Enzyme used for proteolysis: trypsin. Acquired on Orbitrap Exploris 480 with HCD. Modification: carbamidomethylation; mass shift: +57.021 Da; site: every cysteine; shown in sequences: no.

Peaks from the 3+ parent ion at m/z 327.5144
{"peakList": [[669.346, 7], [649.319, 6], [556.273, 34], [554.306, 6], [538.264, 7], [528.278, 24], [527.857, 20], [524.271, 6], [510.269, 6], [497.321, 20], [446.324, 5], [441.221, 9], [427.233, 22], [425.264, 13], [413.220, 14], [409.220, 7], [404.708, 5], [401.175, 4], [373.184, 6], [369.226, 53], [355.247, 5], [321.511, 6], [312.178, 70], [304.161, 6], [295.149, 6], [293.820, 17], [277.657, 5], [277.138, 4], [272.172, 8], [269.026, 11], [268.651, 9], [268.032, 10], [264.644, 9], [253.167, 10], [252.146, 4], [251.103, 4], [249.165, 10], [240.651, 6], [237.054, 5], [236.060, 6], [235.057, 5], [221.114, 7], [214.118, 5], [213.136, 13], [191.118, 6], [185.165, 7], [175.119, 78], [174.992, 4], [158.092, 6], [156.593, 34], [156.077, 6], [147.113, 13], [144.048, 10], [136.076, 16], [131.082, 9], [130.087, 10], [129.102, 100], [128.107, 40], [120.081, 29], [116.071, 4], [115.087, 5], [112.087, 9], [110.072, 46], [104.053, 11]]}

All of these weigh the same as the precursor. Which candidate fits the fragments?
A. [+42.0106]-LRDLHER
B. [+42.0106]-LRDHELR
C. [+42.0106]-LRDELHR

Choice C ([+42.0106]-LRDELHR). b and y ions that find a matching peak: 9 for A, 6 for B and 11 for C.

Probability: 90%
Ion assignments:
m/z 175.12: y(1)
m/z 312.18: y(2)
m/z 110.07: H immonium
m/z 128.11: a(1)
m/z 556.27: b(4)
m/z 156.59: y(2)^2
m/z 528.28: a(4)
m/z 427.23: b(3)
m/z 413.22: y(6)^2
m/z 213.14: y(3)^2
m/z 425.26: y(3)
m/z 268.65: y(4)-18^2
m/z 112.09: R-17 immonium
m/z 538.26: b(4)-18
m/z 409.22: b(3)-18
m/z 158.09: y(1)-17
m/z 554.31: y(4)
m/z 295.15: y(2)-17
m/z 321.51: p-18^3
m/z 404.71: y(6)-17^2
m/z 214.12: b(3)^2
m/z 277.66: y(4)^2